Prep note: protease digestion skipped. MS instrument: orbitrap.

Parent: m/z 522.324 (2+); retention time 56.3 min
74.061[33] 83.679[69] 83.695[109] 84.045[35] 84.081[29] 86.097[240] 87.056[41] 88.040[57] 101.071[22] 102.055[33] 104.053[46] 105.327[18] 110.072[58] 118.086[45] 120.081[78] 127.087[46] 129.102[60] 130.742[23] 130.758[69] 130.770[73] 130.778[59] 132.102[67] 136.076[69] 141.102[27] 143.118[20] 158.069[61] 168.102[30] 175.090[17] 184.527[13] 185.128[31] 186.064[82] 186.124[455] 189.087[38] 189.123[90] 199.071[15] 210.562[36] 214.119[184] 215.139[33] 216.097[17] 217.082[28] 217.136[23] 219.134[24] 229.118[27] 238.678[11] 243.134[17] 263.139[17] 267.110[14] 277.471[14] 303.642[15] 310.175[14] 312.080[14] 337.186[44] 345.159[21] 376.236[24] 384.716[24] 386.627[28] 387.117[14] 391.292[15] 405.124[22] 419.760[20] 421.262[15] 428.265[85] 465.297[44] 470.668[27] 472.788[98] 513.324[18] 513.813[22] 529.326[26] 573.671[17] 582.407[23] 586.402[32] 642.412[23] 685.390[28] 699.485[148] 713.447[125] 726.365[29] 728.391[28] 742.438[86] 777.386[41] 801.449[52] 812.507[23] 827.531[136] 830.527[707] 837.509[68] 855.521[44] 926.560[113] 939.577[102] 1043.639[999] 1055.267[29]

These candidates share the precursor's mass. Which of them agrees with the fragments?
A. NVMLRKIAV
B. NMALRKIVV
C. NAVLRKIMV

Selected: A, NVMLRKIAV. b and y ions matched to peaks: 12 for A, 3 for B and 3 for C.

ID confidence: 0.99
Interpreted peaks: 118.086 is y1, 189.123 is y2, 586.402 is y5, 699.485 is y6, 830.527 is y7, 465.297 is y8++, 214.119 is b2, 345.159 is b3, 742.438 is b6, 855.521 is b7, 428.265 is b7++, 926.560 is b8, 837.509 is b7-H2O, 87.056 is a1, 186.124 is a2, 827.531 is a7, 513.813 is p-NH3++, 1043.639 is p, 185.128 is internal IA, 529.326 is internal MLRK, 84.081 is imm(K-NH3), 86.097 is imm(L/I), 104.053 is imm(M)